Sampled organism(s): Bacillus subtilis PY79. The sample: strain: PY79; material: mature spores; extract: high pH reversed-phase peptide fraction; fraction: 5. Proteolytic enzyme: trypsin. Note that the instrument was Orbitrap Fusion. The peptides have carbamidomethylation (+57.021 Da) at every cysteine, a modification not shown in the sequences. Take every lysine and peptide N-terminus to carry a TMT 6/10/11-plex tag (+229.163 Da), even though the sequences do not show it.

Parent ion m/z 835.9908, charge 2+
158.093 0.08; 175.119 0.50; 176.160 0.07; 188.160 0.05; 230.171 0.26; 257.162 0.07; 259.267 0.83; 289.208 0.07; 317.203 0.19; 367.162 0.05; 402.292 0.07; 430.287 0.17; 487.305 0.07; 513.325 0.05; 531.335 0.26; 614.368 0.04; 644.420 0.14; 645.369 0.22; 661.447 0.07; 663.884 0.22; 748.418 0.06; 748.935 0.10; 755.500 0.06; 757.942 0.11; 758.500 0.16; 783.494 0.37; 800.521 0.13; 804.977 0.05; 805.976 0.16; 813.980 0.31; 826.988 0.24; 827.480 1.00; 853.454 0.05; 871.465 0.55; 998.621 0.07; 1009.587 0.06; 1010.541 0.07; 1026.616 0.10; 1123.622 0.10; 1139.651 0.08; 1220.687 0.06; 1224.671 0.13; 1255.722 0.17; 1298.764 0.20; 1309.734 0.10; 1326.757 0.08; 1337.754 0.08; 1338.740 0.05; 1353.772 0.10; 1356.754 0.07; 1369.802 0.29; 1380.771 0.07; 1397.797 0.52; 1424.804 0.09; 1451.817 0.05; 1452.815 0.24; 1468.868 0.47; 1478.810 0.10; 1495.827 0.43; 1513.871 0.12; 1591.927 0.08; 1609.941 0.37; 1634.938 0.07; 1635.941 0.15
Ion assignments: 175.119 [y1], 487.305 [y5], 645.369 [y7], 871.465 [y9], 317.203 [b1], 430.287 [b2], 531.335 [b3], 644.420 [b4], 800.521 [b5], 1026.616 [b7], 1255.722 [b10], 1326.757 [b11], 663.884 [b11²⁺], 1397.797 [b12], 748.935 [b13²⁺], 158.093 [y1-NH3], 257.162 [y2-NH3], 853.454 [y9-H2O], 1010.541 [y10-NH3], 1123.622 [y11-NH3], 1224.671 [y12-NH3], 1337.754 [y13-NH3], 513.325 [b3-H2O], 783.494 [b5-NH3], 1009.587 [b7-NH3], 1309.734 [b11-NH3], 1380.771 [b12-NH3], 289.208 [a1], 402.292 [a2], 998.621 [a7], 1298.764 [a11], 1369.802 [a12], 826.988 [precursor-H2O²⁺], 827.480 [precursor-NH3²⁺], 230.171 [whole tag]
What it could be:
1) SLTLRPEGTAAAVR	0.99
Modifications: only the fixed ones | Formula: C69[13C]4H128N21[15N]O22 | Calculated monoisotopic mass: 1669.9678 Da | Organism: Bacillus subtilis | Observed mass: 1669.967 Da | Stretches of unproven order: P6-E7, G8-T9